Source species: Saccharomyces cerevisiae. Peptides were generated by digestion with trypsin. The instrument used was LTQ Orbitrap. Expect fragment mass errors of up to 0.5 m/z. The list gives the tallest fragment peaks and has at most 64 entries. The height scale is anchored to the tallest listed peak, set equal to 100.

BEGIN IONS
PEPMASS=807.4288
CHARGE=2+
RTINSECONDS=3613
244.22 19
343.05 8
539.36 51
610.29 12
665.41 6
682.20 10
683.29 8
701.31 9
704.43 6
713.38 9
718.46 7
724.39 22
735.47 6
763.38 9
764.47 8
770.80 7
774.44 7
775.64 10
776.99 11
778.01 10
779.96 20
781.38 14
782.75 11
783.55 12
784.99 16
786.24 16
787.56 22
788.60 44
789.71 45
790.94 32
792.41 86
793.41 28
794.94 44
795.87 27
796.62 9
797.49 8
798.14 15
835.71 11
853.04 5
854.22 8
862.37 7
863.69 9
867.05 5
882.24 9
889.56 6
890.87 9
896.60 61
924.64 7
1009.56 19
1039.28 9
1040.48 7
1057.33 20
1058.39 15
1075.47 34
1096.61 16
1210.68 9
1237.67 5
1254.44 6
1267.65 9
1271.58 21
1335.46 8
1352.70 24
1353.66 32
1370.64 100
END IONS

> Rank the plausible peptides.
1. STSAGNSITANAPVVPK (confident)

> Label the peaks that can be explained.
  244.22 y2
  539.36 y5
  610.29 y6
  701.31 b8-NH3
  704.43 y15-H2O^2+
  713.38 y15^2+
  718.46 b8
  724.39 y7
  862.37 a10
  896.60 y9
  1009.56 y10
  1075.47 b12
  1096.61 y11
  1210.68 y12
  1254.44 b14-NH3
  1267.65 y13
  1271.58 b14
  1352.70 b15-H2O
  1353.66 b15-NH3
  1370.64 b15

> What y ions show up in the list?
y2, y5, y6, y7, y9, y10, y11, y12, y13 and y15.

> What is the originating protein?
Activator of SKN7 protein 10 (ASK10, P48361), residues 983 to 999.

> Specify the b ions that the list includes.
b8, b12, b14 and b15.

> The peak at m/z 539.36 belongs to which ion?
The signal at m/z 539.36 is annotated y5: the last 5 residues (PVVPK), charge 1+.